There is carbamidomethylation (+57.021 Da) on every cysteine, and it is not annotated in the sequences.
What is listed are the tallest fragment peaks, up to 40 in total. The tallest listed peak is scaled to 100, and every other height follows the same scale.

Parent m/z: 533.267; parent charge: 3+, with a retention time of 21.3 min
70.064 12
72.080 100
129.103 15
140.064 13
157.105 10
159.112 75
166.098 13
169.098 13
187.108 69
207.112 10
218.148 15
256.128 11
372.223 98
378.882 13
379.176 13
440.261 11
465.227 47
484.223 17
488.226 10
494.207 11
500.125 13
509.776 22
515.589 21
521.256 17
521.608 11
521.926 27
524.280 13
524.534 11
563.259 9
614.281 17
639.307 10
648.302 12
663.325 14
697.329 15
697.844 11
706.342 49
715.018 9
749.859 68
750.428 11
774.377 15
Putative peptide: VSSVTDHVGTQDPGAK (confidence 0.90)
Chemical formula: C66H108N20O26 | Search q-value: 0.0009 | Order taken from the database: S3-D12, P13-G14, A15-K16
Assignments: 70.06 -> Imm-P | 72.08 -> Imm-V | 129.10 -> y1-H2O | 159.11 -> a2 | 169.10 -> b2-H2O | 187.11 -> b2 | 218.15 -> y2 | 256.13 -> b3-H2O | 372.22 -> y4 | 706.34 -> y14^2+ | 749.86 -> y15^2+

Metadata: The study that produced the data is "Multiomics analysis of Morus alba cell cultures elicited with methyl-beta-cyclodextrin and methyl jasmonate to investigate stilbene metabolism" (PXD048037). The biological material was derived from Morus alba. Sample details: material: suspension culture cells; extract: total protein, phenol extraction, tryptic digest. The peptides come from proteins digested with trypsin. Recorded with CID fragmentation (instrument: 6550 iFunnel Q-TOF LC/MS).